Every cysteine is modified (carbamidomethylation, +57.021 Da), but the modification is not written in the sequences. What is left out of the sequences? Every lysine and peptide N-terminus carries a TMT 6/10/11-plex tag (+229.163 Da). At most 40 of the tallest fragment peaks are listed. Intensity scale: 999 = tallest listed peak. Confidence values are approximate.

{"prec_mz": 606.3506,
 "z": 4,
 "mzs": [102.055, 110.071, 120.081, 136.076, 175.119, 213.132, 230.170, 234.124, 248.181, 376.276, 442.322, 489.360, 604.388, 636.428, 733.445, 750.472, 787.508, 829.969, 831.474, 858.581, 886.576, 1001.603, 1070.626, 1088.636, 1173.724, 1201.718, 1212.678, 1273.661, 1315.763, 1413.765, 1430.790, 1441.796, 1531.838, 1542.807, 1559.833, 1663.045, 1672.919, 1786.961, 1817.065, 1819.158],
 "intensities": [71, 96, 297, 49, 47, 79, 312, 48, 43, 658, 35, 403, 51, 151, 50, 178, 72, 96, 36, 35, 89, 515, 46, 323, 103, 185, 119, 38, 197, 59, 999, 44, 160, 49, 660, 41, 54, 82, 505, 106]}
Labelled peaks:
376.276	y1
489.360	y2
636.428	y3
750.472	y4
787.508	b3
886.576	b4
1001.603	b5
1088.636	b6
1201.718	b7
1315.763	b8
1430.790	b9
1559.833	b10
1672.919	b11
1786.961	b12
733.445	y4-NH3
1070.626	b6-H2O
1413.765	b9-NH3
1542.807	b10-NH3
858.581	a4
1173.724	a7
1531.838	a10
102.055	imm E
120.081	imm F
230.170	whole tag
Candidate: EAKVDSLNDEINFLK (0.99)
Theoretical neutral mass: 2421.3724 Da
Mass error: +0.4 ppm
Cleavages seen: 12 of 14
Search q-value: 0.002
Observed mass: 2421.373 Da
Termini: one end was not made by the enzyme

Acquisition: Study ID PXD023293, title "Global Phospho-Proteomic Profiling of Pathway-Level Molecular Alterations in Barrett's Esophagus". Sample: Homo sapiens. Recorded for this sample: material: esophageal biopsy; multiplexed: Barrett's esophagus, paired adjacent normal and non-Barrett's control biopsies. The proteins underwent trypsin digestion. Instrument used: Q Exactive HF-X. Charge deconvolution was applied to those fragments whose charge was readable.